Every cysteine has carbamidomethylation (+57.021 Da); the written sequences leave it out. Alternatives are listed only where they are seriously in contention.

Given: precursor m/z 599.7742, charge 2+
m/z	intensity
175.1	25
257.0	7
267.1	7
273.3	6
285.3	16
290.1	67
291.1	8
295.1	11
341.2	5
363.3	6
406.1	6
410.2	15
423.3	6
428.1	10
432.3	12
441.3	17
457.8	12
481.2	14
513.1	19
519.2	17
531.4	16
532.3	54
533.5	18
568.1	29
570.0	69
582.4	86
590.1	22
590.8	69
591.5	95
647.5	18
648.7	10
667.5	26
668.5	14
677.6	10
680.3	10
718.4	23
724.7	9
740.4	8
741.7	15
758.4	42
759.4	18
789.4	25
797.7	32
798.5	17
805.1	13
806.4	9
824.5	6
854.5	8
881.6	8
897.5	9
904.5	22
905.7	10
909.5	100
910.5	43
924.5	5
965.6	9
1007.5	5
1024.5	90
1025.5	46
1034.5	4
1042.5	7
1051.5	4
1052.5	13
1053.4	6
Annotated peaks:
- y4, 432.3
- y5 +S, 519.2
- y6 +K, 647.5
- y7 +A, 718.4
- y8 +A, 789.4
- y9 +D, 904.5
- y10 +F, 1051.5
- b2 +M[+15.9949]F, 295.1
- b3 +D, 410.2
- b4 +A, 481.2
- b6 +AK, 680.3
- b9 +SPT, 965.6
- b10 +S, 1052.5
- a2, 267.1
- prec-H2O²⁺, 590.8
- y6 M+1, 648.7
- b10 M+1, 1053.4
Best match: M[+15.9949]FDAAKSPTSQ, 0.99
Mods: oxidation on M1 | Theoretical neutral mass: 1197.5336 Da | Backbone bonds with an ion: 9 of 10 | Order not shown by the fragments: P8-T9

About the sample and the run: The runs appear to be MaxQuant result tables from an Orbitrap Elite acquisition labelled 'Sol', possibly a soluble fraction, numbered 2 to 6. Enzyme: trypsin. MS2 resolution: low (0.5 m/z tolerance).